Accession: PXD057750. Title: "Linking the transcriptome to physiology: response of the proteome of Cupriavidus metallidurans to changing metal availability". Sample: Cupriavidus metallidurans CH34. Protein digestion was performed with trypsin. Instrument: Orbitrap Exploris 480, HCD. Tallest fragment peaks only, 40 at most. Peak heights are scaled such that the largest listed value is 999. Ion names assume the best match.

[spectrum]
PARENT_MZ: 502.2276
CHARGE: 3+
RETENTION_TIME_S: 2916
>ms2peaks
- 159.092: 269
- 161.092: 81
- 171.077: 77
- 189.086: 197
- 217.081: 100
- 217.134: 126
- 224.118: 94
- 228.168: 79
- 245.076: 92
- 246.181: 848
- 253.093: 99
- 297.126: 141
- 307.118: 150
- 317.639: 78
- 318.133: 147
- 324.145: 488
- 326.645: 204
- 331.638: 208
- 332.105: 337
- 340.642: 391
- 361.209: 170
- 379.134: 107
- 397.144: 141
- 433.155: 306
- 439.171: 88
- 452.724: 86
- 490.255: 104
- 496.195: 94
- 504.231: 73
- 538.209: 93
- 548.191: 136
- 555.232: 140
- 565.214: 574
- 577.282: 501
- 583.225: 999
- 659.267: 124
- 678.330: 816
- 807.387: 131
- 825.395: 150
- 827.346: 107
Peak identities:
| m/z | ion |
|---|---|
| 246.181 | y2 +VK |
| 361.209 | y3 +D |
| 490.255 | y4 +E |
| 577.282 | y5 +S |
| 678.330 | y6 +T |
| 825.395 | y7 +F |
| 324.145 | b2 +WH |
| 439.171 | b3 +D |
| 496.195 | b4 +G |
| 583.225 | b5 +S |
| 340.642 | b6++ +P |
| 827.346 | b7 +F |
| 228.168 | y2-H2O |
| 807.387 | y7-H2O |
| 452.724 | y8-H2O++ |
| 565.214 | b5-H2O |
| 331.638 | b6-H2O++ |
| 555.232 | a5 |
| 161.092 | internal-TS-CO |
| 171.077 | internal-TS-H2O |
| 189.086 | internal-TS |
| 217.081 | internal-SE |
| 245.076 | internal-ED |
| 253.093 | internal-HD |
| 397.144 | internal-HDGS |
| 433.155 | internal-TSED |
| 159.092 | imm(W) |
Top candidate: WHDGSPFTSEDVK
Estimated confidence: 0.99
PTMs: none | Elemental formula: C67H93N17O23 | Calculated monoisotopic mass: 1503.6630 Da | Precursor mass error: -1.4 ppm | Cleavages seen: 10 of 12 | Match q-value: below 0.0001 | Protein match: Extracellular solute-binding, family 5 ABC-type transporter protein (Rmet_2496, Q1LKF3) | Location: 110-122 | Measured neutral mass: 1503.661 Da | Residues whose order the peaks leave open: W1-H2, V12-K13